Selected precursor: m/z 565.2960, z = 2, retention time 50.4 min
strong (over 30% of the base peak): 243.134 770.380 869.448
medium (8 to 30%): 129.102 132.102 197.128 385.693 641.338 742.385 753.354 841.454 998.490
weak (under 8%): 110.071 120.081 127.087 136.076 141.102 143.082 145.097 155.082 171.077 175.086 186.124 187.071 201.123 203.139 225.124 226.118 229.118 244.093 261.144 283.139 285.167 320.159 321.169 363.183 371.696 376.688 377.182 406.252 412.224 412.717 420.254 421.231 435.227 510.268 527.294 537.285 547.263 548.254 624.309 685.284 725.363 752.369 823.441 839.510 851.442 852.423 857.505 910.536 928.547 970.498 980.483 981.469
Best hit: QRIENEVEL
Probability: 99%
PTMs: none
Theoretical neutral mass: 1128.5775 Da
Intensity explained: 77%
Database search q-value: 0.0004
Source protein: E3 ubiquitin-protein ligase RNF38 (RNF38, Q9H0F5)
Organism: Homo sapiens
What each peak is:
  132.102 y1
  261.144 y2
  285.167 b2
  527.294 b4
  641.338 b5
  321.169 b5^2
  770.380 b6
  385.693 b6^2
  869.448 b7
  435.227 b7^2
  998.490 b8
  243.134 y2-H2O
  510.268 b4-NH3
  624.309 b5-NH3
  752.369 b6-H2O
  753.354 b6-NH3
  376.688 b6-H2O^2
  377.182 b6-NH3^2
  851.442 b7-H2O
  852.423 b7-NH3
  980.483 b8-H2O
  981.469 b8-NH3
  742.385 a6
  841.454 a7
  970.498 a8
  201.123 internal EV-CO
  229.118 internal EV
  244.093 internal EN

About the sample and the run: Material from Homo sapiens was analysed. Recorded for this sample: extract: HLA-I bound peptides (immunoprecipitation). Sample preparation did not include digestion with a protease. Measured on Orbitrap Fusion Lumos (HCD).